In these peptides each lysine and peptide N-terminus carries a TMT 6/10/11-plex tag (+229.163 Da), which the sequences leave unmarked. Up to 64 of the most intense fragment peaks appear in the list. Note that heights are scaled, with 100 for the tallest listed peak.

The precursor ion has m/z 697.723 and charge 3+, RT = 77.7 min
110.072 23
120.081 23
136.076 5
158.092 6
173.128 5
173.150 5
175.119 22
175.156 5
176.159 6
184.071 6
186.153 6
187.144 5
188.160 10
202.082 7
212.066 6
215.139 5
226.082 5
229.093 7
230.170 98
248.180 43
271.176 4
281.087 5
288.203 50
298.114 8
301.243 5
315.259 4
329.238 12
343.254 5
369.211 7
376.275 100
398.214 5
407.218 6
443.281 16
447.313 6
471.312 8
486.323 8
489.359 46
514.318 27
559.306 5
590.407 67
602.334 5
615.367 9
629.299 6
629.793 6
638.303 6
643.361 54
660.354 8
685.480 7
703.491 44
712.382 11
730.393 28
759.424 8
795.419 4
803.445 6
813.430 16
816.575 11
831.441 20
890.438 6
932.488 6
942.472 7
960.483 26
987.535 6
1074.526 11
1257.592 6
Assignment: VNAESTENNSLLTIK
Conf.: very high, 99%
Modifications: only the fixed ones; Elemental formula: C84[13C]8H157N21[15N]2O31; Theoretical neutral mass: 2090.1625 Da; Share of listed intensity explained: 67%; Residues the ladder does not order: N9-S10
Peak annotations: y1 at 376.275; y2 at 489.359; y3 at 590.407; y4 at 703.491; y5 at 816.575; b1 at 329.238; b2 at 443.281; b3 at 514.318; b4 at 643.361; b5 at 730.393; b6 at 831.441; b7 at 960.483; b8 at 1074.526; y4-H2O at 685.480; b5-H2O at 712.382; b6-H2O at 813.430; b7-H2O at 942.472; b10-H2O at 1257.592; a1 at 301.243; a3 at 486.323; a4 at 615.367; a6 at 803.445; a7 at 932.488; NS-H2O internal at 184.071; LT-CO internal at 187.144; NS internal at 202.082; LT internal at 215.139; NN internal at 229.093; whole tag at 230.170

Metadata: The sample was prepared from Equus caballus. Conditions of this sample: strain: Thoroughbred; material: gluteus medius muscle; mixed groups: 5 RER-susceptible and 5 control horses in one TMT11 multiplex. Digestion of the proteins employed trypsin. Which instrument? Q Exactive HF.